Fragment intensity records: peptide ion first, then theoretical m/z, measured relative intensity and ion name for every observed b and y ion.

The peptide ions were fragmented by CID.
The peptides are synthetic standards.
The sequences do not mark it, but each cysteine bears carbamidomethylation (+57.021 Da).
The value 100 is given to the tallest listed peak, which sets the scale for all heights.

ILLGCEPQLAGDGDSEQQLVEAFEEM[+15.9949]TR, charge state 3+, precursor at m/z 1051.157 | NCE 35
1028.4353 : 100 <y8>;
1127.5038 : 66 <y9>;
828.3557 : 55 <y6>;
1095.5867 : 53 <b10>;
899.3928 : 51 <y7>;
1024.5496 : 45 <b9>;
681.2872 : 38 <y5>;
686.3542 : 28 <b6>;
1233.5581 : 23 <y22++>;
911.4655 : 17 <b8>;
1439.6835 : 17 <b14>;
1267.6351 : 16 <b12>;
552.2446 : 15 <y4>;
1240.5878 : 13 <y10>;
1121.0024 : 11 <y20++>;
942.9177 : 10 <y16++>;
1152.6082 : 10 <b11>;
423.2020 : 8 <y3>;
856.8934 : 8 <y14++>;
1368.6464 : 8 <y11>;
1000.4311 : 7 <y17++>;
1324.6566 : 6 <b13>;
1655.7582 : 6 <b16>;
1783.8167 : 6 <b17>;
684.8268 : 5 <y11++>;
748.8561 : 5 <y12++>;
1298.0793 : 5 <y23++>;
557.3116 : 4 <b5>;
914.4069 : 4 <y15++>;
1496.7050 : 4 <y12>;
1526.7156 : 4 <b15>;
340.2595 : 3 <b3>;
514.7213 : 3 <y8++>;
783.4069 : 3 <b7>;
1064.4604 : 3 <y19++>;
1378.0947 : 3 <y24++>;
341.1472 : 2 <y5++>;
813.3774 : 2 <y13++>;
1185.0317 : 2 <y21++>;
1406.6055 : 2 <y25++>;
1463.1475 : 2 <y26++>;
1911.8752 : 2 <b18>;
1519.6896 : 1 <y27++>

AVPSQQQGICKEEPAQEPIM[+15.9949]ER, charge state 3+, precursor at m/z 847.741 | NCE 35
1186.0544 : 100 <y20++>;
543.7661 : 20 <y9++>;
661.3338 : 20 <y5>;
812.3934 : 20 <b15++>;
816.8715 : 20 <y13++>;
1086.5248 : 20 <y9>;
728.3484 : 10 <b13++>;
940.9440 : 10 <b17++>

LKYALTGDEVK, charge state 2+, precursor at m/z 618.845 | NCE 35
995.5044 : 100 <y9>;
562.3033 : 32 <y10++>;
832.4411 : 32 <y8>;
648.3199 : 28 <y6>;
761.4039 : 21 <y7>;
589.3708 : 19 <b5>;
242.1863 : 18 <b2>;
547.2722 : 16 <y5>;
991.5095 : 14 <b9>;
405.2496 : 12 <b3>;
246.1812 : 11 <y2>;
1090.5779 : 10 <b10>;
476.2867 : 9 <b4>;
690.4185 : 9 <b6>;
862.4669 : 8 <b8>;
375.2238 : 7 <y3>;
490.2508 : 4 <y4>;
345.7129 : 3 <b6++>;
496.2584 : 3 <b9++>;
498.2558 : 3 <y9++>;
545.7926 : 3 <b10++>;
747.4399 : 3 <b7>;
274.1397 : 1 <y5++>;
374.2236 : 1 <b7++>;
381.2056 : 1 <y7++>

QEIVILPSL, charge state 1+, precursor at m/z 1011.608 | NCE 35
696.4291 : 100 <b6>;
583.3450 : 36 <b5>;
470.2609 : 10 <b4>;
429.2708 : 9 <y4>;
371.1925 : 8 <b3>;
880.5139 : 6 <b8>;
316.1867 : 4 <y3>;
542.3548 : 3 <y5>;
793.4818 : 3 <b7>;
641.4232 : 2 <y6>;
754.5073 : 1 <y7>

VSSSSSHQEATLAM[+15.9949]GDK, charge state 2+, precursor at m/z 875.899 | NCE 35
782.8490 : 100 <y15++>;
751.3655 : 89 <y7>;
822.4026 : 78 <y8>;
951.4452 : 78 <y9>;
1079.5038 : 78 <y10>;
800.3533 : 67 <b8>;
826.3651 : 67 <y16++>;
929.3959 : 67 <b9>;
1000.4330 : 67 <b10>;
1216.5626 : 67 <y11>;
1285.6019 : 67 <b13>;
537.2337 : 56 <y5>;
672.2947 : 56 <b7>;
1214.5648 : 56 <b12>;
319.1612 : 33 <y3>;
650.3178 : 33 <y6>;
739.3330 : 33 <y14++>;
1101.4807 : 33 <b11>;
1303.5947 : 33 <y12>;
1432.6373 : 33 <b14>;
466.1966 : 22 <y4>;
608.7850 : 22 <y11++>;
695.8170 : 22 <y13++>;
802.8465 : 22 <b16++>;
652.3010 : 11 <y12++>;
1604.6857 : 11 <b16>

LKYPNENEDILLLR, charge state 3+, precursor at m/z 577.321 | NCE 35
745.3879 : 100 <b6>;
514.3712 : 49 <y4>;
401.2871 : 30 <y3>;
808.9358 : 23 <y13++>;
742.4822 : 15 <y6>;
242.1863 : 13 <b2>;
608.7958 : 13 <b10++>;
627.4552 : 11 <y5>;
663.3566 : 11 <y11++>;
288.2030 : 9 <y2>;
494.7404 : 9 <b8++>;
552.2538 : 9 <b9++>;
665.3379 : 9 <b11++>;
257.6892 : 4 <y4++>;
314.2312 : 4 <y5++>;
405.2496 : 4 <b3>;
721.8799 : 4 <b12++>;
1103.5004 : 4 <b9>;
493.2875 : 2 <y8++>;
871.5247 : 2 <y7>

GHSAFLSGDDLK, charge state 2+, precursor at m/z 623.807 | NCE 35
1052.5259 : 100 <y10>;
965.4938 : 79 <y9>;
987.4166 : 45 <b10>;
894.4567 : 42 <y8>;
747.3883 : 36 <y7>;
634.3043 : 34 <y6>;
260.1969 : 29 <y2>;
195.0876 : 27 <b2>;
613.3093 : 23 <b6>;
500.2252 : 18 <b5>;
595.2960 : 18 <y11++>;
547.2722 : 16 <y5>;
282.1197 : 12 <b3>;
700.3413 : 11 <b7>;
1100.5007 : 10 <b11>;
353.1568 : 8 <b4>;
375.2238 : 7 <y3>;
872.3897 : 7 <b9>;
317.6558 : 3 <y6++>;
483.2505 : 3 <y9++>;
490.2508 : 3 <y4>;
307.1583 : 1 <b6++>

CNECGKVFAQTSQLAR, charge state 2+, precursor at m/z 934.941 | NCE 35
1021.5425 : 100 <y9>;
1120.6110 : 77 <y10>;
874.4741 : 63 <y8>;
675.3784 : 58 <y6>;
803.4370 : 40 <y7>;
848.3389 : 28 <b7>;
691.7950 : 21 <b12++>;
733.3826 : 21 <y13++>;
1305.7274 : 19 <y12>;
574.3307 : 16 <y5>;
812.3663 : 16 <b14++>;
564.1541 : 12 <b4>;
995.4073 : 12 <b8>;
404.1234 : 9 <b3>;
487.2987 : 9 <y4>;
854.9254 : 9 <y15++>;
1066.4445 : 9 <b9>;
359.2401 : 7 <y3>;
621.1755 : 7 <b5>;
624.8566 : 7 <y11++>;
653.3673 : 7 <y12++>;
749.2705 : 7 <b6>;
797.9039 : 7 <y14++>;
1248.7059 : 7 <y11>;
1465.7581 : 7 <y13>;
1694.7625 : 7 <b15>;
498.2073 : 5 <b8++>;
560.8091 : 5 <y10++>;
648.2790 : 5 <b11++>;
755.8243 : 5 <b13++>;
1194.5031 : 5 <b10>;
1295.5507 : 5 <b11>;
1382.5828 : 2 <b12>;
1594.8007 : 2 <y14>;
1623.7253 : 2 <b14>

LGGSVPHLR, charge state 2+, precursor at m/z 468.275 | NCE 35
522.3147 : 100 <y4>;
411.7327 : 23 <y8++>;
383.2219 : 21 <y7++>;
414.2347 : 18 <b5>;
425.2619 : 10 <y3>;
315.1663 : 8 <b4>;
621.3831 : 8 <y5>;
765.4366 : 6 <y7>;
822.4581 : 6 <y8>;
175.1190 : 5 <y1>;
761.4304 : 5 <b8>;
288.2030 : 4 <y2>;
228.1343 : 3 <b3>;
261.6610 : 3 <y4++>;
648.3464 : 3 <b7>;
708.4152 : 3 <y6>;
171.1128 : 2 <b2>;
311.1952 : 2 <y5++>;
354.7112 : 2 <y6++>;
381.2189 : 2 <b8++>

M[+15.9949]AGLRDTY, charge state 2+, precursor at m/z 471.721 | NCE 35
724.3624 : 100 <y6>;
381.1842 : 51 <b7++>;
761.3610 : 49 <b7>;
219.0798 : 42 <b2>;
182.0812 : 41 <y1>;
554.2569 : 29 <y4>;
667.3409 : 18 <y5>;
389.1853 : 16 <b4>;
795.3995 : 11 <y7>;
276.1013 : 10 <b3>;
660.3134 : 10 <b6>;
545.2864 : 9 <b5>;
283.1288 : 8 <y2>;
398.1558 : 5 <y3>;
330.6603 : 4 <b6++>;
362.6848 : 4 <y6++>;
273.1469 : 1 <b5++>

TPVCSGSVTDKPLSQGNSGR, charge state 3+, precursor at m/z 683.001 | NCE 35
875.4128 : 100 <y17++>;
795.3975 : 73 <y16++>;
915.4643 : 72 <y9>;
924.9471 : 50 <y18++>;
751.8815 : 34 <y15++>;
522.2833 : 27 <y10++>;
458.2068 : 26 <b4>;
705.3275 : 26 <y7>;
1004.4354 : 21 <b10>;
630.3206 : 16 <y12++>;
490.2368 : 14 <y5>;
618.2954 : 12 <y6>;
298.1761 : 10 <b3>;
723.3708 : 10 <y14++>;
788.3607 : 8 <b8>;
818.4115 : 8 <y8>;
671.8372 : 6 <b13++>;
1132.5303 : 6 <b11>;
545.2388 : 5 <b5>;
1043.5592 : 5 <y10>;
973.4734 : 4 <y19++>;
579.7968 : 3 <y11++>;
602.2603 : 3 <b6>;
889.4084 : 3 <b9>;
199.1077 : 2 <b2>;
433.2154 : 2 <y4>;
566.7688 : 2 <b11++>;
615.2952 : 2 <b12++>;
689.2923 : 2 <b7>;
715.3532 : 2 <b14++>;
779.3825 : 2 <b15++>;
908.4307 : 2 <b18++>;
319.1725 : 1 <y3>;
353.1674 : 1 <y7++>;
409.7094 : 1 <y8++>;
807.8932 : 1 <b16++>;
864.9147 : 1 <b17++>;
936.9415 : 1 <b19++>;
1259.6339 : 1 <y12>

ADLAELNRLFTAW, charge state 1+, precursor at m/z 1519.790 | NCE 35
1333.7263 : 100 <y11>;
1020.5625 : 9 <y8>;
1315.7004 : 8 <b12>;
883.4632 : 2 <b8>;
1220.6422 : 1 <y10>

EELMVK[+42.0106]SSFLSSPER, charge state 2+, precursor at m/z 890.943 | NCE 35
859.4230 : 100 <b7>;
575.2784 : 99 <y5>;
488.2463 : 89 <y4>;
1009.4949 : 86 <y9>;
401.2143 : 61 <y3>;
1179.6005 : 56 <y10>;
688.3624 : 46 <y6>;
922.4629 : 36 <y8>;
835.4308 : 34 <y7>;
772.3909 : 32 <b6>;
602.2854 : 20 <b5>;
1206.6075 : 20 <b10>;
1278.6688 : 18 <y11>;
1293.6395 : 16 <b11>;
372.1765 : 13 <b3>;
705.3583 : 13 <y12++>;
761.9003 : 12 <y13++>;
1093.5234 : 12 <b9>;
503.2170 : 10 <b4>;
418.2191 : 6 <y7++>;
603.8074 : 6 <b10++>;
826.4216 : 6 <y14++>;
1380.6715 : 6 <b12>;
1409.7094 : 6 <y12>;
473.7311 : 4 <b8++>;
946.4550 : 4 <b8>;
639.8381 : 3 <y11++>;
647.3234 : 3 <b11++>;
739.3658 : 3 <b13++>;
259.0925 : 2 <b2>;
505.2511 : 2 <y9++>;
590.3038 : 2 <y10++>;
690.8394 : 2 <b12++>;
1522.7933 : 2 <y13>;
430.2151 : 1 <b7++>